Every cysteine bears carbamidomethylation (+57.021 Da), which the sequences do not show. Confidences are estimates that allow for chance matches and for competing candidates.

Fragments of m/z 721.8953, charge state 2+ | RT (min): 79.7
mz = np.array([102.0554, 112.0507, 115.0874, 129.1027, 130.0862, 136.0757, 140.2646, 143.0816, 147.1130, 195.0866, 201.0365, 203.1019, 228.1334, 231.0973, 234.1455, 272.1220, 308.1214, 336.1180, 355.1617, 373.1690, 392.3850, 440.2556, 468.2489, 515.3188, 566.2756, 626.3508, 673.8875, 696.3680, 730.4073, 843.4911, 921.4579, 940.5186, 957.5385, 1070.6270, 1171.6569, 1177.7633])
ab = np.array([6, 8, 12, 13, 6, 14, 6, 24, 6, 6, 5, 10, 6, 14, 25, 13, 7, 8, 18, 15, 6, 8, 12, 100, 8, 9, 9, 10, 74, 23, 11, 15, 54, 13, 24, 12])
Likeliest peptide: AAETLNLSQPALSK
Reliability: high
Elemental formula: C62H107N17O22
Calculated mass: 1441.7777 Da
Matched intensity: 82%
Cleavages seen: 9 of 13
Precursor neutral mass: 1441.776 Da
Order not fixed by the main ion series: S8-Q9, P10-L12
Assignments: 102.06 imm(E), 115.09 a2, 129.10 y1-H2O, 130.09 y1-NH3, 143.08 b2, 147.11 y1, 203.10 internal ET-CO, 228.13 internal LN, 231.10 internal ET, 234.15 y2, 272.12 b3, 355.16 b4-H2O, 373.17 b4, 468.25 b5-H2O, 515.32 y5, 626.35 y6-NH3, 696.37 b7-NH3, 730.41 y7, 843.49 y8, 940.52 y9-NH3, 957.54 y9, 1070.63 y10, 1171.66 y11

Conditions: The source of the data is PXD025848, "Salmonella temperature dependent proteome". Sample from Salmonella enterica subsp. enterica serovar Typhimurium str. 14028S. The sample: strain: 14028s (NCTC 12023); genotype: wild type; material: whole cell lysate; treatment: growth temperature 20 °C; medium: LB medium. The peptides result from digestion with trypsin. Run on Q Exactive.